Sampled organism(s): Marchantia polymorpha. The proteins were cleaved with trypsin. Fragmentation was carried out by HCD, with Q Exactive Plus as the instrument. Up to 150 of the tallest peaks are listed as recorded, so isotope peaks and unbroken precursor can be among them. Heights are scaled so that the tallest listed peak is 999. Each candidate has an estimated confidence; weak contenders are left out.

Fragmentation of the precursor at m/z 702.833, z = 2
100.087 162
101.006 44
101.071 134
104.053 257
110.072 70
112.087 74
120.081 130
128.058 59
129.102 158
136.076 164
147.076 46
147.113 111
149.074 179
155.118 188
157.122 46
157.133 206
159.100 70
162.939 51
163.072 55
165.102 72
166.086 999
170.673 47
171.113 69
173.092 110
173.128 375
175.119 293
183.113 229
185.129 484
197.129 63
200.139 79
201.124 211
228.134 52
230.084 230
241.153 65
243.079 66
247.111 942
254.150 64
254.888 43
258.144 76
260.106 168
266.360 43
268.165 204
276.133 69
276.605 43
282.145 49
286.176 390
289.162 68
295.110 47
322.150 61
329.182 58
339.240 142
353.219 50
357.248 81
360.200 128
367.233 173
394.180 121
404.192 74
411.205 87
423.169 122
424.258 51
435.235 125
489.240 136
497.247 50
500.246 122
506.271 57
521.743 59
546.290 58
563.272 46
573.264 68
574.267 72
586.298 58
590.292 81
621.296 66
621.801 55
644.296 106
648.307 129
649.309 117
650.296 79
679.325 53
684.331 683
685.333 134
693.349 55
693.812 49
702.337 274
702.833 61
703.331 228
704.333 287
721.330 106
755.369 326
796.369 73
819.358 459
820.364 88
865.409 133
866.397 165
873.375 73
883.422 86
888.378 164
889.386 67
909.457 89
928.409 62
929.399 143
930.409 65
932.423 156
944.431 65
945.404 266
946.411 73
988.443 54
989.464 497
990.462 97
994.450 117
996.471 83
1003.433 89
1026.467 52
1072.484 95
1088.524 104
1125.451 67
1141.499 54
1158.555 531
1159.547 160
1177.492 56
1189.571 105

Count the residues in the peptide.
13 residues.

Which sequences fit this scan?
* VM(+15.99)FQQAPSHLSSG 0.99

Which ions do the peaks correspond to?
- 163.072: y2
- 500.246: y5
- 684.331: y7
- 755.369: y8
- 883.422: y9
- 1158.555: y11
- 247.111: b2
- 394.180: b3
- 650.296: b5
- 721.330: b6
- 521.743: b9^2
- 865.409: y9-H2O
- 866.397: y9-NH3
- 994.450: y10-NH3
- 644.296: y12-H2O^2
- 183.113: b2-CH4SO
- 586.298: b5-CH4SO
- 702.833: precursor^2
- 322.150: internal-PSH
- 404.192: internal-FQQ
- 423.169: internal-M(+15.99)FQ
- 435.235: internal-PSHL
- 101.071: imm. Q
- 104.053: imm. M
- 110.072: imm. H
- 120.081: imm. F
- 685.333: y7 isotope

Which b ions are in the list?
b2, b3, b5, b6 and b9.

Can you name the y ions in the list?
y2, y5, y7, y8, y9 and y11.

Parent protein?
Rab-GAP TBC domain-containing protein (Mp_7g15660, A0AAF6C018), residues 449 to 461 (not unique: other genes encoding it, 1).

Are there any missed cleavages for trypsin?
Zero missed sites.